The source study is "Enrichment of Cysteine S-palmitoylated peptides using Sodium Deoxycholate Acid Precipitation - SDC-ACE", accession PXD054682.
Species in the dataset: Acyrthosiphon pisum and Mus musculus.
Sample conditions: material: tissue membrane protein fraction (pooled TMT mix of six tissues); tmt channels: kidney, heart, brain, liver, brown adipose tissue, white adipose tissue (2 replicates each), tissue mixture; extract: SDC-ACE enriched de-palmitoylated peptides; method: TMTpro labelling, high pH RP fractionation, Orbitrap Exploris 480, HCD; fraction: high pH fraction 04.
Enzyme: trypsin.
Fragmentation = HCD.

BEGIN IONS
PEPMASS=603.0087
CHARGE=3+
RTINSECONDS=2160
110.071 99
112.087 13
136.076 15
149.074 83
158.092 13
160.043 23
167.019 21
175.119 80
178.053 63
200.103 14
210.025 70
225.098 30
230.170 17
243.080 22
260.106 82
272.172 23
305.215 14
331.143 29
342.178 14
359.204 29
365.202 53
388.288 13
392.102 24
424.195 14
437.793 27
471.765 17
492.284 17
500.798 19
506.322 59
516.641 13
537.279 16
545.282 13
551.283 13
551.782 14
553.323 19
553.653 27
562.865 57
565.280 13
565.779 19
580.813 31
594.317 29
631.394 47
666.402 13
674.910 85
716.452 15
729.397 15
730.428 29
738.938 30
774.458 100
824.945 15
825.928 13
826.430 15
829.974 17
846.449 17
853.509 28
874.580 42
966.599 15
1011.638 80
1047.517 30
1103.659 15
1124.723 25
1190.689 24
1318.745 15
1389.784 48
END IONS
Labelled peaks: 175.119 (y1 +R), 272.172 (y2 +P), 874.580 (y5 +GIK(tmtpro)), 437.793 (y5²⁺), 1011.638 (y6 +H), 506.322 (y6²⁺), 1124.723 (y7 +L), 562.865 (y7²⁺), 631.394 (y8²⁺ +H), 674.910 (y9²⁺ +S), 738.938 (y10²⁺ +Q), 774.458 (y11²⁺ +A), 516.641 (y11³⁺), 260.106 (b2 +MQ), 331.143 (b3 +A), 158.092 (y1-NH3), 666.402 (y9-NH3²⁺), 730.428 (y10-NH3²⁺), 829.974 (y12-NH3²⁺), 243.080 (b2-NH3), 200.103 (int. QA), 225.098 (int. SH), 424.195 (int. AQSH), 110.071 (immonium H), 112.087 (immonium R-NH3), 305.215 (cleaved tag)
Suggested sequence: MQAQSHLHGIK(tmtpro)PR 99%
Modified residues: a TMTpro tag on K11
Molecular formula: C72[13C]7H132N24[15N]2O20S
Calculated monoisotopic mass: 1806.0007 Da
Error: +1.9 ppm
Source protein: Mitochondrial brown fat uncoupling protein 1 (Ucp1, P12242)
Taxon: Mus musculus
Order taken from the database: M1-Q2, G9-K11